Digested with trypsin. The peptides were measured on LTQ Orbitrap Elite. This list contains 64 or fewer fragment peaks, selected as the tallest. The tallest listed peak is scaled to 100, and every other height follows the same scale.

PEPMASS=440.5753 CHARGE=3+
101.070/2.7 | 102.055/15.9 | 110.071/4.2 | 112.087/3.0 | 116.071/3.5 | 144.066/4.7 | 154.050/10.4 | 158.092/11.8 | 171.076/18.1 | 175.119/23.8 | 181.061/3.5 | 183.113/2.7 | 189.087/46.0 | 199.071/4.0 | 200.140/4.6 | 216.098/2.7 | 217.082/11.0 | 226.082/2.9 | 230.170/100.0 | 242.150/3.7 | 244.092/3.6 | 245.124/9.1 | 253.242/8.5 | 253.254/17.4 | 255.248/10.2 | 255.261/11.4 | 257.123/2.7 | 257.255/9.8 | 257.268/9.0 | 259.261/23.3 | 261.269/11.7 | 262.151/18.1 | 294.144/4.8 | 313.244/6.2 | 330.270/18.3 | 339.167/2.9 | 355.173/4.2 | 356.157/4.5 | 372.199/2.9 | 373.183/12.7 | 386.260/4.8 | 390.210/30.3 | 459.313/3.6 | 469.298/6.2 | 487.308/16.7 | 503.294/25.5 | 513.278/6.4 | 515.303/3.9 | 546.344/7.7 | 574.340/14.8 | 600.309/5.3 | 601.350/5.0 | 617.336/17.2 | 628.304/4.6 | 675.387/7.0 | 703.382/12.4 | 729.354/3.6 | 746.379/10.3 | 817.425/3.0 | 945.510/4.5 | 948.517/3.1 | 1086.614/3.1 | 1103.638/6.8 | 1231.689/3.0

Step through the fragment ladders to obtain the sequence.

The neutral mass is 1318.704 Da for the 3+ precursor at m/z 440.5753.

For the y series, read from the C-terminus and start from water plus a proton (19.018):
y1 175.119: +156.101 = R
y2 262.151: +87.032 = S
y3 390.210: +128.059 = Q
y4 503.294: +113.084 = L/I
y5 617.336: +114.042 = N
y6 746.379: +129.043 = E
y7 1103.638: +357.259 = K(+229.16)
End of the y ladder to MH+: 216.07 = a gap consistent with D + T, or E + S

b series | from N-terminus | start H+ (1.007):
b2 217.082: +216.075 = a gap consistent with D + T, or E + S
b3 574.340: +357.258 = K(+229.16)
b4 703.382: +129.042 = E
b5 817.425: +114.043 = N

From these steps alone: <216.075>K[+229.1629]ENLQSR. L = Leu or Ile.

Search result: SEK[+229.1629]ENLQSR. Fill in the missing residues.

The gap of 216.075 is SE, calculated 216.075.
Total: 1318.704 Da calculated, 1318.704 Da from the precursor.

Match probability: 99%
Peak assignments: y1 = 175.119 | y2 = 262.151 | y3 = 390.210 | y4 = 503.294 | y5 = 617.336 | y6 = 746.379 | y7 = 1103.638 | b2 = 217.082 | b3 = 574.340 | b4 = 703.382 | b5 = 817.425 | y1-NH3 = 158.092 | y2-NH3 = 245.124 | y3-H2O = 372.199 | y3-NH3 = 373.183 | y5-NH3 = 600.309 | y6-NH3 = 729.354 | y7-NH3 = 1086.614 | b2-H2O = 199.071 | a2 = 189.087 | a3 = 546.344 | a4 = 675.387 | int(QS) = 216.098 | int(EN-H2O) = 226.082 | int(LQ) = 242.150 | int(EN) = 244.092 | int(EK[+229.1629]-CO) = 459.313 | int(EK[+229.1629]-H2O) = 469.298 | int(EK[+229.1629]) = 487.308 | int(K[+229.1629]EN) = 601.350 | imm Q = 101.070 | imm E = 102.055 | imm R-NH3 = 112.087 | tag ion = 230.170